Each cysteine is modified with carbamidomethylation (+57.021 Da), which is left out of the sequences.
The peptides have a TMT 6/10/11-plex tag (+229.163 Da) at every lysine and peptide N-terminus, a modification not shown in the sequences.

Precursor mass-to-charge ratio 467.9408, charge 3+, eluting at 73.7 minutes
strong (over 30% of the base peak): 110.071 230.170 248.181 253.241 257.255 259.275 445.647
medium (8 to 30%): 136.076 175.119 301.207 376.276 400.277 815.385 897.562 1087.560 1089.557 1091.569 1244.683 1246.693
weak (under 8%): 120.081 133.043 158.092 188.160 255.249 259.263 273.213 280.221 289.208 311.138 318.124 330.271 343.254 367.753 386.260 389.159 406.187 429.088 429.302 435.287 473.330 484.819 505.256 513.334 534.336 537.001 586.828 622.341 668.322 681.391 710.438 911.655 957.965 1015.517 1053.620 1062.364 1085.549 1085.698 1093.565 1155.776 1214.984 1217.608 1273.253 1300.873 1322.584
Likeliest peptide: KFYVACR, fairly confident
Mods: only the fixed ones
Formula: C59[13C]8H106N14[15N]2O14S
Monoisotopic mass: 1400.8004 Da
Precursor error: +0.1 ppm
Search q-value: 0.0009
Ions assigned:
m/z 175.12: y1
m/z 406.19: y3
m/z 505.26: y4
m/z 668.32: y5
m/z 815.39: y6
m/z 367.75: b2(2+)
m/z 897.56: b3
m/z 534.34: b5(2+)
m/z 158.09: y1-17
m/z 318.12: y2-17
m/z 389.16: y3-17
m/z 120.08: Imm-F
m/z 133.04: Imm-C(cam)
m/z 136.08: Imm-Y
m/z 230.17: whole tag

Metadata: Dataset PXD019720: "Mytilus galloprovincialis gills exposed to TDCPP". The sample was taken from Mytilus galloprovincialis. Recorded for this sample: run type: fraction series; material: gills; mixed conditions: control, solvent control (acetone) and TDCPP 10 µg/L at 7 and 28 days; extract: high pH reversed-phase peptide fraction; fraction: fraction 8. The proteins underwent trypsin digestion. Measurements were performed with LTQ Orbitrap Elite as the instrument.